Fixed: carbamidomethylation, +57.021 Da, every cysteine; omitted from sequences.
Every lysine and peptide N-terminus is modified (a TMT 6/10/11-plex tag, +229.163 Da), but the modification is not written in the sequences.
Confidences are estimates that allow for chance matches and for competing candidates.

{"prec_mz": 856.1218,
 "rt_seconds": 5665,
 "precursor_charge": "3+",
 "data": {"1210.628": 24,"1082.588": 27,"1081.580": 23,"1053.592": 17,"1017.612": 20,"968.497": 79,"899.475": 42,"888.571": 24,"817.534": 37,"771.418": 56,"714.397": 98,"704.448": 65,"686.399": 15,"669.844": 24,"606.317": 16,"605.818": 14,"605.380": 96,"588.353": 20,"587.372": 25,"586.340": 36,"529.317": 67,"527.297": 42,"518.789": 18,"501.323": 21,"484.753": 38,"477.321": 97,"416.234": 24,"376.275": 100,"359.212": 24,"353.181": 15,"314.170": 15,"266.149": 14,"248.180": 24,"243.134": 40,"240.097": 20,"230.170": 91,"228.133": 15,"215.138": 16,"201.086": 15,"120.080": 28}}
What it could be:
#1 EGLGQGQS[+79.9663]LEQLEALVQTK: confident
PTMs: phosphorylation on S8; Elemental formula: C102[13C]8H187N26[15N]2O39P; Theoretical neutral mass: 2565.3457 Da; Backbone bonds with an ion: 14 of 18; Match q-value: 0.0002; Source protein: Homer protein homolog 3 (HOMER3, Q9NSC5); Position in protein: 249-267; Precursor neutral mass: 2565.344 Da; Residues the ladder does not order: S8-L12
Fragment ions: EA internal 201.086; LE-CO internal 215.138; VQ internal 228.133; cleaved tag 230.170; LE internal 243.134; LEA internal 314.170; b1 359.212; y1 376.275; b2 416.234; y2 477.321; a3 501.323; b3 529.317; b4 586.340; y3-H2O 587.372; y3-NH3 588.353; y3 605.380; a5 686.399; y4 704.448; b5 714.397; b6 771.418; y5 817.534; y6 888.571; b7 899.475; b8-H3PO4 968.497; y7 1017.612; b9-H3PO4 1081.580; b9-H3PO4 iso1 1082.588; b10-H3PO4 1210.628

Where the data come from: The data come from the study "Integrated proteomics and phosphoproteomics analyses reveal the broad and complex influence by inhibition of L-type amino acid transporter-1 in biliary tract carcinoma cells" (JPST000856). Sample origin: Homo sapiens. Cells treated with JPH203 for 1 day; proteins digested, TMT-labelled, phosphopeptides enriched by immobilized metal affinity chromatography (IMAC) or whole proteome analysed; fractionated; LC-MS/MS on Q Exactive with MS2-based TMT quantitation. Recorded for this sample: strain: KKU-213; material: biliary tract cancer cells; extract: IMAC phosphopeptide enrichment. The digesting enzyme was trypsin. Data were collected on Q Exactive.